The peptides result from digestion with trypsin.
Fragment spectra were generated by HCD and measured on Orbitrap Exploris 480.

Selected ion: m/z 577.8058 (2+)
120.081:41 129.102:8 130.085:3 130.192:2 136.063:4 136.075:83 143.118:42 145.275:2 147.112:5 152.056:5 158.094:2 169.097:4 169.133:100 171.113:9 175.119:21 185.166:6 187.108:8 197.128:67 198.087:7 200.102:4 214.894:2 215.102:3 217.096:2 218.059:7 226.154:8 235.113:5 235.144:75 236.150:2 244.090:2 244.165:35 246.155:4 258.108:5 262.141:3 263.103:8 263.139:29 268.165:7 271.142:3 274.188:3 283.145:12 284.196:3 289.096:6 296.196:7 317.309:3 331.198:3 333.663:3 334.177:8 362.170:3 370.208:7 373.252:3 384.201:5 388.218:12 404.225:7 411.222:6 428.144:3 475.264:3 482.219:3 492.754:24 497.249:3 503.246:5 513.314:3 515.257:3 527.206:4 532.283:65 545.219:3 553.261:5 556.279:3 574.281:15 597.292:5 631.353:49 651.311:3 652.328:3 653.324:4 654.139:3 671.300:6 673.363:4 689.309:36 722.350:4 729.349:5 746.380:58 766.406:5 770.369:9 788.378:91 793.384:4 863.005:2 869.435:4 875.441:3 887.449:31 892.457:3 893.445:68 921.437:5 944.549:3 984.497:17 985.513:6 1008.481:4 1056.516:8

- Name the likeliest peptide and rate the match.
  GLPVVN(deam)ADGSPK
ID confidence: very high

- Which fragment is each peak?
  147.112 (y(1)) | 244.165 (y(2)) | 331.198 (y(3)) | 388.218 (y(4)) | 503.246 (y(5)) | 574.281 (y(6)) | 689.309 (y(7)) | 788.378 (y(8)) | 887.449 (y(9)) | 984.497 (y(10)) | 492.754 (y(10) 2+) | 171.113 (b(2)) | 268.165 (b(3)) | 129.102 (y(1)-H2O) | 130.085 (y(1)-NH3) | 226.154 (y(2)-H2O) | 370.208 (y(4)-H2O) | 671.300 (y(7)-H2O) | 770.369 (y(8)-H2O) | 869.435 (y(9)-H2O) | 143.118 (a(2)) | 244.090 (int ADG) | 296.196 (int PVV) | 411.222 (int PVVN(deam))

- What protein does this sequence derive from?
  ABC-type sugar transporter, periplasmic component, probable sugar binding (Rmet_2229, Q1LL68), residues 367 to 378.

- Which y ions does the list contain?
  y1, y2, y3, y4, y5, y6, y7, y8, y9 and y10.

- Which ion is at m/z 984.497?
  m/z 984.497 represents y(10), namely the last 10 residues (PVVNADGSPK), charge 1+.